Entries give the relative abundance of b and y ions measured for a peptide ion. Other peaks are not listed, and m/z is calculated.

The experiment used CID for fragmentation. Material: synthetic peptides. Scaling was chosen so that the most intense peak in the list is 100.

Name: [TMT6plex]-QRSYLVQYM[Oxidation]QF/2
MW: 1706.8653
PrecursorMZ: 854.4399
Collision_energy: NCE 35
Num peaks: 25
294.145 6 y_2
358.229 6 b_1
439.258 8 b_5^2
441.180 7 y_3
488.793 5 b_6^2
514.330 5 b_2
552.822 26 b_7^2
601.362 4 b_3
604.244 12 y_4
634.353 42 b_8^2
675.829 40 y_10^2
707.871 36 b_9^2
732.302 13 y_5
764.425 18 b_4
771.900 100 b_10^2
831.371 24 y_6
877.509 27 b_5
944.455 3 y_7
976.578 78 b_6
1104.636 50 b_7
1107.518 4 y_8
1194.550 1 y_9
1267.700 29 b_8
1350.651 18 y_10
1414.735 10 b_9

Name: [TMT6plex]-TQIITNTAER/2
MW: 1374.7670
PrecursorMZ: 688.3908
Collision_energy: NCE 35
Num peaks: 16
304.162 3 y_2
331.218 20 b_1
375.199 4 y_3
459.276 52 b_2
476.246 7 y_4
572.361 100 b_3
590.289 11 y_5
691.337 6 y_6
786.492 29 b_5
804.421 57 y_7
900.535 20 b_6
917.505 35 y_8
1001.583 15 b_7
1045.564 34 y_9
1072.620 14 b_8
1201.663 46 b_9

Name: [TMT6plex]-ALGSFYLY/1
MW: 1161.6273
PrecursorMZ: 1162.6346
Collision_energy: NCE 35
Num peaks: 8
414.291 17 b_2
471.313 15 b_3
558.345 37 b_4
692.329 10 y_5
705.413 59 b_5
862.435 2 y_7
868.477 100 b_6
981.561 90 b_7

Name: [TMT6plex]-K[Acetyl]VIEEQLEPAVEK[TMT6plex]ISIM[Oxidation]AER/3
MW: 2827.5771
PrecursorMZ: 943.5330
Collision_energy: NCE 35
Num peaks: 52
304.162 1 y_2
371.239 3 b_4^2
375.199 5 y_3
400.276 43 b_1
418.221 2 y_7^2
435.760 5 b_5^2
499.344 41 b_2
522.234 3 y_4
556.332 10 b_7^2
596.850 8 y_8^2
612.428 38 b_3
620.853 3 b_8^2
635.318 2 y_5
661.371 6 y_9^2
669.379 2 b_9^2
704.898 3 b_10^2
710.905 7 y_10^2
722.350 15 y_6
741.471 44 b_4
746.424 2 y_11^2
754.432 13 b_11^2
794.950 51 y_12^2
818.953 8 b_12^2
835.434 10 y_7
859.471 15 y_13^2
870.513 41 b_5
916.013 64 y_14^2
980.043 8 y_15^2
997.582 38 b_13^2
998.572 59 b_6
1044.564 21 y_16^2
1054.124 39 b_14^2
1097.640 9 b_15^2
1109.085 18 y_17^2
1111.656 38 b_7
1154.182 8 b_16^2
1165.627 27 y_18^2
1192.692 4 y_8
1215.162 42 y_19^2
1227.700 11 b_17^2
1240.699 100 b_8
1263.219 6 b_18^2
1321.735 9 y_9
1327.740 38 b_19^2
1337.751 46 b_9
1408.788 4 b_10
1420.803 3 y_10
1491.840 1 y_11
1507.857 6 b_11
1588.893 14 y_12
1636.900 6 b_12
1717.936 2 y_13

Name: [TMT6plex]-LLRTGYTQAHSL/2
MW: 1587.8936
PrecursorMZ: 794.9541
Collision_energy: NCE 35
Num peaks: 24
343.254 4 b_1
356.193 7 y_3
410.203 1 y_7^2
427.230 2 y_4
456.338 2 b_2
517.813 2 b_7^2
555.289 2 y_5
581.843 14 b_8^2
612.439 5 b_3
617.361 34 b_9^2
623.831 2 y_11^2
656.336 5 y_6
685.891 80 b_10^2
713.487 4 b_4
729.407 100 b_11^2
770.509 5 b_5
876.421 2 y_8
933.572 6 b_6
977.469 4 y_9
1034.620 3 b_7
1133.570 3 y_10
1162.678 12 b_8
1233.715 33 b_9
1246.654 7 y_11

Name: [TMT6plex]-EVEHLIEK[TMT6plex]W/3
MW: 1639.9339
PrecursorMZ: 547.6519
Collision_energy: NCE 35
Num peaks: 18
205.097 2 y_1
359.213 2 b_1
362.695 100 b_4^2
419.237 74 b_5^2
458.281 3 b_2
459.287 5 y_5^2
475.779 32 b_6^2
527.816 6 y_6^2
540.300 25 b_7^2
562.355 20 y_2
587.324 17 b_3
641.871 2 y_8^2
691.398 46 y_3
718.929 2 b_8^2
724.383 25 b_4
804.482 40 y_4
837.467 3 b_5
917.566 5 y_5

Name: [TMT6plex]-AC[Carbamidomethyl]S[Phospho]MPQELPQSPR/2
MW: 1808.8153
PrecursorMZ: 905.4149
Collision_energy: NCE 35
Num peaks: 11
359.204 1 y_3
461.238 1 b_2
584.315 8 y_5
697.399 5 y_6
826.442 3 y_7
856.330 100 b_5
1051.553 7 y_9
1113.431 2 b_7
1182.594 7 y_10
1226.515 5 b_8
1451.626 1 b_10

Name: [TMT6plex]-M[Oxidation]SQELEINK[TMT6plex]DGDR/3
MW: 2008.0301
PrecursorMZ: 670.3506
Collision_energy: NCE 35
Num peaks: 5
347.167 67 y_3
523.793 50 y_7^2
644.857 33 y_9^2
831.942 100 b_10^2
917.966 67 b_12^2